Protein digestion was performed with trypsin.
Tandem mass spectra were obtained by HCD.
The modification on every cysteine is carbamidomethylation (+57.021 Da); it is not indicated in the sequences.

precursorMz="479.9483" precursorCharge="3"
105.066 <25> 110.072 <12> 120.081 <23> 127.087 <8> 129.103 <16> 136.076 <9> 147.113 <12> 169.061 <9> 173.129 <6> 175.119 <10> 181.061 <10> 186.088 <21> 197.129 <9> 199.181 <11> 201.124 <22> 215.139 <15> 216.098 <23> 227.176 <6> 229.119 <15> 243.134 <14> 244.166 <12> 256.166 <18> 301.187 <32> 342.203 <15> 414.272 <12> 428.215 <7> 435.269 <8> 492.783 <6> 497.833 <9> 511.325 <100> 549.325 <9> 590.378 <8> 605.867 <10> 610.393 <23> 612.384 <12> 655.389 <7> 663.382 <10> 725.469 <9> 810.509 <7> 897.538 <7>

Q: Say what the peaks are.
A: y1 +K 147.113; y2 +P 244.166; y3 +G 301.187; y4 +L 414.272; y5 +P 511.325; y5^2+ 256.166; y6 +V 610.393; y8 +SL 810.509; y9 +S 897.538; b2 +GQ 186.088; b4 +LE 428.215; y1-H2O 129.103; b2-NH3 169.061; internal IS-CO 173.129; internal VP 197.129; internal IS 201.124; internal LE-CO 215.139; internal LE 243.134

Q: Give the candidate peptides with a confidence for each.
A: GQLEISSLVPLGPK
Probability correct: 0.99

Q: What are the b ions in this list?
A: b2 and b4.

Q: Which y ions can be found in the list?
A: y1, y2, y3, y4, y5, y6, y8 and y9.

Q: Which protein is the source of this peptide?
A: Rho guanine nucleotide exchange factor 10-like protein (ARHGEF10L, Q9HCE6), residues 583 to 596.

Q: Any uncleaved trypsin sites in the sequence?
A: Count: 0.